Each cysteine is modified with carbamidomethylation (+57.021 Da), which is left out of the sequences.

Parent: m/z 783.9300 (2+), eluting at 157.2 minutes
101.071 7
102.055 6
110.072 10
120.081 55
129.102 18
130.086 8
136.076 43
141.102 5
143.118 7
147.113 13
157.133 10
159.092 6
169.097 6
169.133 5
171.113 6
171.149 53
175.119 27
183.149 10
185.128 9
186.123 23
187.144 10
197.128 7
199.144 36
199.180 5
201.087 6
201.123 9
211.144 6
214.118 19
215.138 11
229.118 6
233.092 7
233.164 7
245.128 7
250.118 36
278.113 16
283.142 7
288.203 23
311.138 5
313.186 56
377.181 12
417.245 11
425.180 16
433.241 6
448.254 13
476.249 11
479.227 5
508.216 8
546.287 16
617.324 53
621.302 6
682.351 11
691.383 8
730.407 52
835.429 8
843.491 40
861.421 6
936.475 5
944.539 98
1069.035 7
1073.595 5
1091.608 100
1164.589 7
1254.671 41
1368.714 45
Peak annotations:
y1+ +R: 175.119
y2+ +I: 288.203
y3+ +E: 417.245
y4+ +Q(+0.98): 546.287
y5+ +A: 617.324
y6+ +I: 730.407
y7+ +L: 843.491
y8+ +T: 944.539
y9+ +F: 1091.608
y10+ +Y: 1254.671
y11+ +N: 1368.714
b2+ +VV: 199.144
b3+ +N: 313.186
b4+ +Y: 476.249
y9-H2O+: 1073.595
a2+: 171.149
a4+: 448.254
IA-CO internal: 157.133
IA internal: 185.128
VN-CO internal: 186.123
TL-CO internal: 187.144
TL-H2O internal: 197.128
AQ(+0.98) internal: 201.087
VN internal: 214.118
TL internal: 215.138
NY-CO internal: 250.118
NY internal: 278.113
YF-CO internal: 283.142
YF internal: 311.138
VNY internal: 377.181
NYF internal: 425.180
immonium E: 102.055
immonium F: 120.081
immonium Y: 136.076
Rank 1: VVNYFTLIAQ(+0.98)EIR (confident, 99%)
Formula: C73H115N17O21; Calculated mass: 1565.8453 Da; Mass error: +0.1 ppm; Bond coverage: 11 of 12; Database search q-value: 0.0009; Observed mass: 1565.845 Da; Order not fixed by the main ion series: none

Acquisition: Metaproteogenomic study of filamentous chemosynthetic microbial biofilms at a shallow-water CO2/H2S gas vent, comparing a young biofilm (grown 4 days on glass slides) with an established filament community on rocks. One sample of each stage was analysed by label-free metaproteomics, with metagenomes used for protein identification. Proteins extracted in Laemmli buffer with DTT, sonication, 95 °C, then urea; SDS-PAGE in-gel tryptic digest; label-free nanoLC-MS/MS on C18 with Q Exactive HF, data-dependent top-20 HCD; X!Tandem search against metagenomes. Sample details: organism: microbial mat metagenome (Epsilon- and Gammaproteobacteria); material: filamentous microbial biofilm; setting: shallow-water marine gas vent, about 3 m depth; extract: total protein, Laemmli buffer and urea, in-gel trypsin digest; method: label-free nanoLC-MS/MS, C18, Q Exactive HF, data-dependent acquisition. Protease used: trypsin.